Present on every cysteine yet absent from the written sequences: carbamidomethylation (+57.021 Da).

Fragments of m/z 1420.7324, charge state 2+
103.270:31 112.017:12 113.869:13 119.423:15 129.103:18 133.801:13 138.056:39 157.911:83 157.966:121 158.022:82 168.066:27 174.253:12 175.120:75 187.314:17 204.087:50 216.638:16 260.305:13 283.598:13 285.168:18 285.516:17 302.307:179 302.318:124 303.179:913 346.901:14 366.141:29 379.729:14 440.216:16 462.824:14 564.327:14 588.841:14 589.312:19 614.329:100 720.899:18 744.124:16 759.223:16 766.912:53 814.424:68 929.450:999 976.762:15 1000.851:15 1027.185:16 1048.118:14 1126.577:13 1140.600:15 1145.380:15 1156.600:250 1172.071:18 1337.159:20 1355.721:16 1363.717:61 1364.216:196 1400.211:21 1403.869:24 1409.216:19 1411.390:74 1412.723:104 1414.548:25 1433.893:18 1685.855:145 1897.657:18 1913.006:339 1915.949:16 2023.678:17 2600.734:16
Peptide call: DRAVFPQNGLVVSSVDVQSVEPVDQR
Estimated probability: 90%
Other candidates: none
PTMs: none
Calculated mass: 2839.4464 Da
Mass error: +1.3 ppm
Bonds covered: 7 of 25
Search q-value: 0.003
Protein match: Major vault protein (MVP, Q3SYU9)
Species: Bos taurus
Residues whose order the peaks leave open: D1-F5, P6-Q7, G9-D16, V17-E21, P22-D24
Marked peaks: 303.179 (y2), 1913.006 (y18), 1156.600 (y10), 614.329 (y5), 175.120 (y1), 814.424 (b7), 589.312 (b5), 285.168 (y2-H2O), 440.216 (int(PVDQ)), 1126.577 (y21^2+)

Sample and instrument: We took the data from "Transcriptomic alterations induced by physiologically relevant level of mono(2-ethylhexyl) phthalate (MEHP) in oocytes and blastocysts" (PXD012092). Species of origin: Bos taurus. Recorded for this sample: material: in vitro matured oocytes (pool of 200). enzyme=trypsin. Which instrument? Q Exactive.